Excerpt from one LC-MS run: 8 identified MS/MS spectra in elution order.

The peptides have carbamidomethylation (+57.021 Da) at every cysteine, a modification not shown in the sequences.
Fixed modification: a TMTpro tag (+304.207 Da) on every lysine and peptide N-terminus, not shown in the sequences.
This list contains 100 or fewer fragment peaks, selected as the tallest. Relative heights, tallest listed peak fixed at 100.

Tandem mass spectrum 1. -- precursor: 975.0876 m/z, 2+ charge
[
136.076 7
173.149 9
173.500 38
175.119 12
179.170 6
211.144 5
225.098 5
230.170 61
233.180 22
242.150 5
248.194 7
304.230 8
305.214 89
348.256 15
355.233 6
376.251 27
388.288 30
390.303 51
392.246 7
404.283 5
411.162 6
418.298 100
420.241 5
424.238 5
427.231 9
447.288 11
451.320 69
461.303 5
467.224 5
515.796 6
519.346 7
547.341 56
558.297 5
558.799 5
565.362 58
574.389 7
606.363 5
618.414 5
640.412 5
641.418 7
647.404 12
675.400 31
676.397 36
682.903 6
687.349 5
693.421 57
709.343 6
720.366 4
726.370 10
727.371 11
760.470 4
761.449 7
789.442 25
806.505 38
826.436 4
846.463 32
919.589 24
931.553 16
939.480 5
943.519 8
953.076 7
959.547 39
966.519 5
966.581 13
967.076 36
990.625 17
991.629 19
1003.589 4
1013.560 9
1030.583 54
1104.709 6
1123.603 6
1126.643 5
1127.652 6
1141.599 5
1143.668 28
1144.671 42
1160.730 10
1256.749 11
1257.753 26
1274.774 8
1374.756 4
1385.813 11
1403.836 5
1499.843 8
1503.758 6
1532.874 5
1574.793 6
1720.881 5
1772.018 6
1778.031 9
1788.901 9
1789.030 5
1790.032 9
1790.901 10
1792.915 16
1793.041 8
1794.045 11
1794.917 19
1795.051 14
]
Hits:
1. IEQNGLALIQNK (0.99)
Elemental formula: C74[13C]14H151N19[15N]4O25 | Monoisotopic mass: 1948.1603 Da | Matched intensity: 59% | Bonds covered: 11 of 11
Fragment matches: {"int IQ": 242.150, "tag ion": 305.214, "int LIQ": 355.233, "a1": 390.303, "b1": 418.298, "y1": 451.320, "a2": 519.346, "b2": 547.341, "y2": 565.362, "a3": 647.404, "b3": 675.400, "y3-17": 676.397, "y3": 693.421, "a4": 761.449, "b4": 789.442, "y4": 806.505, "b5": 846.463, "y5": 919.589, "a6": 931.553, "b6": 959.547, "parent-17^2+": 966.581, "y6": 990.625, "y6 13C": 991.629, "b7-17": 1013.560, "b7": 1030.583, "b8-17": 1126.643, "b8-17 13C": 1127.652, "b8": 1143.668, "y8": 1160.730, "b9": 1256.749, "y9-17": 1257.753, "y9": 1274.774, "y10-17": 1385.813}

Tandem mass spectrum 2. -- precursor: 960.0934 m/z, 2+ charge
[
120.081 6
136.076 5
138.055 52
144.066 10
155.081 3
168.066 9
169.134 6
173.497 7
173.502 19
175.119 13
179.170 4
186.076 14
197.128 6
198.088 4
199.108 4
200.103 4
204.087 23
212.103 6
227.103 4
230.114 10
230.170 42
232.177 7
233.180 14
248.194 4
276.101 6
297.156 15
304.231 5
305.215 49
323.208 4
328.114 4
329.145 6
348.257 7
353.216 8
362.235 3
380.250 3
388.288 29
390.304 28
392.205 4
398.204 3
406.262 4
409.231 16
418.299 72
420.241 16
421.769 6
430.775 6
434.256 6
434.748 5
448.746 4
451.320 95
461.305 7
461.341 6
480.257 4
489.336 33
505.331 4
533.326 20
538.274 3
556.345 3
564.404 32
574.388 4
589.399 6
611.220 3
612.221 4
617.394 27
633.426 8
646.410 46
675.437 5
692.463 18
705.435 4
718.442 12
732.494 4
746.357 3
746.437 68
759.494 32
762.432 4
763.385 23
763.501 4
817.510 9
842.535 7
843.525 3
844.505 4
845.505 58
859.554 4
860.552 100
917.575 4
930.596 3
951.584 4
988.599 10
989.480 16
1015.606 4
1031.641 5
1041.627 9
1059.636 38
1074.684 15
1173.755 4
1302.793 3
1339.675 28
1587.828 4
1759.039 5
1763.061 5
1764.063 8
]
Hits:
1. LAQEVLTPAQIK (0.99)
Elemental formula: C75[13C]14H153N17[15N]4O24 | Monoisotopic mass: 1918.1748 Da | Matched intensity: 52% | Bonds covered: 10 of 11
Fragment matches: {"int TP": 199.108, "int AQ": 200.103, "int PAQ": 297.156, "tag ion": 305.215, "int AQE": 329.145, "a1": 390.304, "int TPAQ": 398.204, "b1": 418.299, "y1": 451.320, "a2": 461.341, "b2": 489.336, "y2": 564.404, "a3": 589.399, "b3": 617.394, "y3-17": 675.437, "y3": 692.463, "a4": 718.442, "b4": 746.437, "y4": 763.501, "a5": 817.510, "y5-17": 843.525, "b5": 845.505, "y5": 860.552, "parent-17^2+": 951.584, "a7": 1031.641, "b7-18": 1041.627, "b7": 1059.636, "y7": 1074.684, "y8": 1173.755, "y9": 1302.793}

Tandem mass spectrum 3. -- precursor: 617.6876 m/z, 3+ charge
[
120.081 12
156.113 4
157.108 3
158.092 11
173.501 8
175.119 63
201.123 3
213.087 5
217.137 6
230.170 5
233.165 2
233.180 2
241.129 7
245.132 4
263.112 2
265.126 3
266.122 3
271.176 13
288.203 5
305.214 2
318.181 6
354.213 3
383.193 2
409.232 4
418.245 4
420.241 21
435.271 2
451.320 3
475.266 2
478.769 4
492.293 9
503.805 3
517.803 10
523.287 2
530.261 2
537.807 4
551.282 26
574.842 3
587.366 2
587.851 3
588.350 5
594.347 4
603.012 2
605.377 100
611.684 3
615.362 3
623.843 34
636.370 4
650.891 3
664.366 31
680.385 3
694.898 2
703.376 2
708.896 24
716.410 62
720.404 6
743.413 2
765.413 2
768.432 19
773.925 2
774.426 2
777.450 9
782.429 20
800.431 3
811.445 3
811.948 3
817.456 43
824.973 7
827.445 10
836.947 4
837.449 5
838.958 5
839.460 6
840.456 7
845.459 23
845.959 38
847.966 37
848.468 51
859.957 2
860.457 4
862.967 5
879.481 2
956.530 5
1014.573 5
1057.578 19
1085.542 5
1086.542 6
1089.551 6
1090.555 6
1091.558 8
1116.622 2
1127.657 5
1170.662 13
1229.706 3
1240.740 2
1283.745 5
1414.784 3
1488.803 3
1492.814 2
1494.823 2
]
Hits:
1. DMIITRPDIGFLR (0.99)
Elemental formula: C77[13C]7H140N20[15N]2O22S | Monoisotopic mass: 1850.0409 Da | Matched intensity: 64% | Bonds covered: 11 of 12
Fragment matches: {"imm(F)": 120.081, "y1-18": 157.108, "y1-17": 158.092, "y1": 175.119, "int PD": 213.087, "int MI-28": 217.137, "int MI": 245.132, "y2-17": 271.176, "y2": 288.203, "tag ion": 305.214, "int IGF": 318.181, "int PDIG": 383.193, "y7^2+": 409.232, "y3-17": 418.245, "b1": 420.241, "y3": 435.271, "y4-17": 475.266, "y8-17^2+": 478.769, "y4": 492.293, "b6^2+": 517.803, "a2": 523.287, "int PDIGF": 530.261, "y9^2+": 537.807, "b2": 551.282, "y5-17": 588.350, "y10^2+": 594.347, "y5": 605.377, "parent-18^3+": 611.684, "b8^2+": 623.843, "a3": 636.370, "y11^2+": 650.891, "b3": 664.366, "b9^2+": 680.385, "y6-17": 703.376, "b10^2+": 708.896, "y12^2+": 716.410, "y6": 720.404, "b4": 777.450, "b11^2+": 782.429, "y7-17": 800.431, "y7": 817.456, "y8-17": 956.530, "y9-17": 1057.578, "y10-17": 1170.662, "y11-17": 1283.745, "y12-17": 1414.784}

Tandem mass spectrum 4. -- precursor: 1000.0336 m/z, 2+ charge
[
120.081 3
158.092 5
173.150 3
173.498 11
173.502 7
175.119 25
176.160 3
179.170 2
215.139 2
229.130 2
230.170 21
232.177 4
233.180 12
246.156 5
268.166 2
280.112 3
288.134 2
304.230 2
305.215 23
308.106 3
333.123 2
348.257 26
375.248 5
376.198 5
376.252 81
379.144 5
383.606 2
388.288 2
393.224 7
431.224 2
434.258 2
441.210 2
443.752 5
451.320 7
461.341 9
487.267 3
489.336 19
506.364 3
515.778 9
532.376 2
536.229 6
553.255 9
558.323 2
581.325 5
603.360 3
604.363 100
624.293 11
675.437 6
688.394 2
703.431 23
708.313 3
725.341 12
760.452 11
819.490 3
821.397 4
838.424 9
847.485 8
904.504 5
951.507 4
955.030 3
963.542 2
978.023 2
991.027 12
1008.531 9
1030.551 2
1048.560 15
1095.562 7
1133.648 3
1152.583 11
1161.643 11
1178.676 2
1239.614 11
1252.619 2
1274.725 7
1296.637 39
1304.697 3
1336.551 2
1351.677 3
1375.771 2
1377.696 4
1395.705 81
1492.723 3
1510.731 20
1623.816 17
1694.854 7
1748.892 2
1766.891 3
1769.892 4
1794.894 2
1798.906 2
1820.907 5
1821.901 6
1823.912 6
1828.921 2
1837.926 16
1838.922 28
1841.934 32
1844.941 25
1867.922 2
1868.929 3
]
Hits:
1. ALDVGSGSGILTACFAR (0.99)
Elemental formula: C80[13C]7H144N22[15N]2O27S | Monoisotopic mass: 1998.0529 Da | Matched intensity: 70% | Bonds covered: 16 of 16
Fragment matches: {"imm(F)": 120.081, "y1-17": 158.092, "y1": 175.119, "int LT": 215.139, "y2-17": 229.130, "y2": 246.156, "int CF-28": 280.112, "tag ion": 305.215, "int CF": 308.106, "int TAC": 333.123, "a1": 348.257, "y3-17": 376.198, "b1": 376.252, "int ACF": 379.144, "y3": 393.224, "a2": 461.341, "b2": 489.336, "y4-17": 536.229, "y4": 553.255, "b3": 604.363, "y5": 624.293, "a4": 675.437, "b4": 703.431, "y6-17": 708.313, "y6": 725.341, "b5": 760.452, "a6": 819.490, "y7-17": 821.397, "y7": 838.424, "b6": 847.485, "b7": 904.504, "y8": 951.507, "parent-18^2+": 991.027, "y9": 1008.531, "b9-18": 1030.551, "b9": 1048.560, "y10": 1095.562, "a10": 1133.648, "y11": 1152.583, "b10": 1161.643, "y12": 1239.614, "b11": 1274.725, "y13": 1296.637, "b12": 1375.771, "y14-18": 1377.696, "y14": 1395.705, "y15-18": 1492.723, "y15": 1510.731, "y16": 1623.816}

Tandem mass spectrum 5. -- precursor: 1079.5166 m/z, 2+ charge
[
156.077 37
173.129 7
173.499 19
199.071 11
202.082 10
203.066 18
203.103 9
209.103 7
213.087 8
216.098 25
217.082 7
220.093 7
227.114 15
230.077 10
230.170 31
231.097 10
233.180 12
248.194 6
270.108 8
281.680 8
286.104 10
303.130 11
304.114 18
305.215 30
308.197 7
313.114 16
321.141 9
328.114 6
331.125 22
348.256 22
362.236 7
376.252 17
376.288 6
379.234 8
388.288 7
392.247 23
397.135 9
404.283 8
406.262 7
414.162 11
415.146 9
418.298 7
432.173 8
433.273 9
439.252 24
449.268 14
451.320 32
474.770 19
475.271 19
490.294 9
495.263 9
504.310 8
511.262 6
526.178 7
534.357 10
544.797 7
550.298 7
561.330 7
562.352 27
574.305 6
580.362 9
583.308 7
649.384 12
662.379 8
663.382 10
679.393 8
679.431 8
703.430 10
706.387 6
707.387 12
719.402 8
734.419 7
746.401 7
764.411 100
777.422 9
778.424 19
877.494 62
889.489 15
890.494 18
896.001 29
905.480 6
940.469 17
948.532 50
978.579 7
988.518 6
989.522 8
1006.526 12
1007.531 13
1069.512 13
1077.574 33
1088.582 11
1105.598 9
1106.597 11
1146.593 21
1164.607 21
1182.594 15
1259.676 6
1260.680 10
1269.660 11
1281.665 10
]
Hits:
1. SGLSDLAESLTNDTETNS (0.99)
Elemental formula: C81[13C]7H145N21[15N]2O39 | Monoisotopic mass: 2157.0246 Da | Matched intensity: 38% | Bonds covered: 11 of 17
Fragment matches: {"y2-18": 202.082, "y2-17": 203.066, "y2": 220.093, "y3-18": 303.130, "y3-17": 304.114, "tag ion": 305.215, "int TND-18": 313.114, "y3": 321.141, "int TND": 331.125, "b1": 392.247, "y4-18": 432.173, "b2": 449.268, "a3": 534.357, "b3": 562.352, "b4": 649.384, "b5-18": 746.401, "b5": 764.411, "b6": 877.494, "b7": 948.532, "b8": 1077.574, "b9-18": 1146.593, "b9": 1164.607, "b10-18": 1259.676}

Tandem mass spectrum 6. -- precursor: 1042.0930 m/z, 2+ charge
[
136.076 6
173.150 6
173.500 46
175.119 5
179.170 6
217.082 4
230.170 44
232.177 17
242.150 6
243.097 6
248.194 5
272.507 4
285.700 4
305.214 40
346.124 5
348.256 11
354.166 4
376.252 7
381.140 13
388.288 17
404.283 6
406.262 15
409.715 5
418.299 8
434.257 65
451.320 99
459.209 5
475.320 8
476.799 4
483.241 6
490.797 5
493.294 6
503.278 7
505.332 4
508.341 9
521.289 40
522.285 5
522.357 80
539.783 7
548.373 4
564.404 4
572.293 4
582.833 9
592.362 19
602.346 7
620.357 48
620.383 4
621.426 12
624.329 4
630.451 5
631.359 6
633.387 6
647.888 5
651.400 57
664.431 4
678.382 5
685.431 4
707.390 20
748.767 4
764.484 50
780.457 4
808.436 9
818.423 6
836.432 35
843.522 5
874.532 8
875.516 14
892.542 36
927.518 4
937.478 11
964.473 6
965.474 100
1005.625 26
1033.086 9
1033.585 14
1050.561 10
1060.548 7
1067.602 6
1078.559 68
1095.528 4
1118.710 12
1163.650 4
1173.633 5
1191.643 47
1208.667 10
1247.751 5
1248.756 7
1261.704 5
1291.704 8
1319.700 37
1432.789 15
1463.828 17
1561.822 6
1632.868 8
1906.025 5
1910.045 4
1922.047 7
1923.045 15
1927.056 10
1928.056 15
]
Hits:
1. ESVSEELLQLEAK (0.99)
Elemental formula: C79[13C]14H157N17[15N]4O31 | Monoisotopic mass: 2082.1705 Da | Matched intensity: 72% | Bonds covered: 12 of 12
Fragment matches: {"int SE": 217.082, "int LQ": 242.150, "tag ion": 305.214, "int SEE": 346.124, "a1": 406.262, "b1": 434.257, "y1": 451.320, "int SEEL": 459.209, "a2": 493.294, "b2-18": 503.278, "y2-17": 505.332, "b2": 521.289, "y2": 522.357, "a3": 592.362, "b3-18": 602.346, "b3": 620.357, "y3-18": 633.387, "y3": 651.400, "b4": 707.390, "y4": 764.484, "a5": 808.436, "b5-18": 818.423, "b5": 836.432, "y5-18": 874.532, "y5-17": 875.516, "y5": 892.542, "a6": 937.478, "b6": 965.474, "y6": 1005.625, "parent-18^2+": 1033.086, "parent-17^2+": 1033.585, "a7": 1050.561, "b7-18": 1060.548, "b7": 1078.559, "y7": 1118.710, "a8": 1163.650, "b8-18": 1173.633, "b8": 1191.643, "y8": 1247.751, "y8 13C": 1248.756, "a9": 1291.704, "b9": 1319.700, "b10": 1432.789, "y10": 1463.828, "b11": 1561.822, "b12": 1632.868}

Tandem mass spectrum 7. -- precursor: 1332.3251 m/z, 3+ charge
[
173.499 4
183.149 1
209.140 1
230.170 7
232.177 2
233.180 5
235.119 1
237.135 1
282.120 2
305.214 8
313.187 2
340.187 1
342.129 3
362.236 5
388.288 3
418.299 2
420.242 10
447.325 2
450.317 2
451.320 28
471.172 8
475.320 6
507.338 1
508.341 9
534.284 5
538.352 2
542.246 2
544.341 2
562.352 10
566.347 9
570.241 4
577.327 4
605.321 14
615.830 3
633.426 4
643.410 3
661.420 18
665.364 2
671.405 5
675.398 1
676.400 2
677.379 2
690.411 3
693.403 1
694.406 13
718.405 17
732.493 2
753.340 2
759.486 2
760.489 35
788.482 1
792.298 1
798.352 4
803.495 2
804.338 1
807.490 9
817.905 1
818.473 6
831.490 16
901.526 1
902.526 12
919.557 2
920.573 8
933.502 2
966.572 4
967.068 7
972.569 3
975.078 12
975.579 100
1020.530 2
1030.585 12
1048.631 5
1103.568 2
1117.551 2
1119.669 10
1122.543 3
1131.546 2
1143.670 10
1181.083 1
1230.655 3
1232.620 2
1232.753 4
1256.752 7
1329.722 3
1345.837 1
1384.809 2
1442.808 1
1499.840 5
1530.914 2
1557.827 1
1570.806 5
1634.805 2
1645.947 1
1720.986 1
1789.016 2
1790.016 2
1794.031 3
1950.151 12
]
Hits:
1. GLSVVPDEEVIDMYEGSHVPLEQM(+15.99)SDFYGK (0.99)
Elemental formula: C165[13C]14H274N36[15N]4O58S2 | Monoisotopic mass: 3993.9513 Da | Matched intensity: 33% | Bonds covered: 18 of 29
Fragment matches: {"int GSH": 282.120, "tag ion": 305.214, "int PLE": 340.187, "int PDE": 342.129, "b1": 362.236, "a2": 447.325, "y1": 451.320, "int PDEE": 471.172, "b2": 475.320, "y2": 508.341, "b3-18": 544.341, "b3": 562.352, "int PDEEV": 570.241, "a4": 633.426, "b4-18": 643.410, "b4": 661.420, "y3": 671.405, "a5": 732.493, "b5": 760.489, "y11^2+": 817.905, "y4": 818.473, "y5": 933.502, "b7": 972.569, "y6": 1020.530, "y7-64": 1103.568, "b18-18^2+": 1122.543, "b18^2+": 1131.546, "b19^2+": 1181.083, "b9": 1230.655, "b10": 1329.722, "b11": 1442.808, "b12": 1557.827, "y11-64": 1570.806, "y11": 1634.805}

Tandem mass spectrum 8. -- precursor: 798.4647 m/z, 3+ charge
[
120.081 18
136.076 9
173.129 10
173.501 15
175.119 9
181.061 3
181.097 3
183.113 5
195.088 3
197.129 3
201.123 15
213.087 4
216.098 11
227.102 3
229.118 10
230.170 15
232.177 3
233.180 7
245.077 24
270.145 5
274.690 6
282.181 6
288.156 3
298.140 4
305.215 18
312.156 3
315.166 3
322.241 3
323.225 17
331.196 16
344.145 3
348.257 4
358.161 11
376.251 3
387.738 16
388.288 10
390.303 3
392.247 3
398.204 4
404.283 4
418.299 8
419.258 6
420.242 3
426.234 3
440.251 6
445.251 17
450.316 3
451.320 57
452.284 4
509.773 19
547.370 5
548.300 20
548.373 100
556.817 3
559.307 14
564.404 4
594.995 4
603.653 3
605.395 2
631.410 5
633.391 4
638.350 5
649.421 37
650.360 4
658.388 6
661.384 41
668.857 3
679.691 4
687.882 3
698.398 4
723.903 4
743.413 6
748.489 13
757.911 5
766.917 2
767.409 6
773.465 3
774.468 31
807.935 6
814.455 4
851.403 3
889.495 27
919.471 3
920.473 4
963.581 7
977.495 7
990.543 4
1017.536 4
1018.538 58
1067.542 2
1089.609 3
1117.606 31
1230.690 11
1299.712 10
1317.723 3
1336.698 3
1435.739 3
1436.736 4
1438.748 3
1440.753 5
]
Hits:
1. NEILDEVISLSQVTPK (0.99)
Elemental formula: C94[13C]14H183N21[15N]4O34 | Monoisotopic mass: 2392.3710 Da | Matched intensity: 60% | Bonds covered: 14 of 15
Fragment matches: {"int IS-28": 173.129, "int IS-18": 183.113, "int IS": 201.123, "int SQ": 216.098, "int LD": 229.118, "int DE": 245.077, "int SLS-18": 270.145, "y2^2+": 274.690, "int SLS": 288.156, "tag ion": 305.215, "int SQV": 315.166, "int DEV": 344.145, "int LDE": 358.161, "b1": 419.258, "int QVTP": 426.234, "y1": 451.320, "b2": 548.300, "y2": 548.373, "y3-18": 631.410, "a3": 633.391, "y3": 649.421, "b3": 661.384, "y4": 748.489, "b4": 774.468, "b5": 889.495, "y6": 963.581, "a6": 990.543, "b6": 1018.538, "a7": 1089.609, "b7": 1117.606, "b8": 1230.690, "b9-18": 1299.712, "b9": 1317.723}

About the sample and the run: Organism(s): Rattus norvegicus. Conditions of this sample: material: whole brain. Cleaved with trypsin. For these measurements the instrument was Orbitrap Fusion and fragmentation was done by HCD.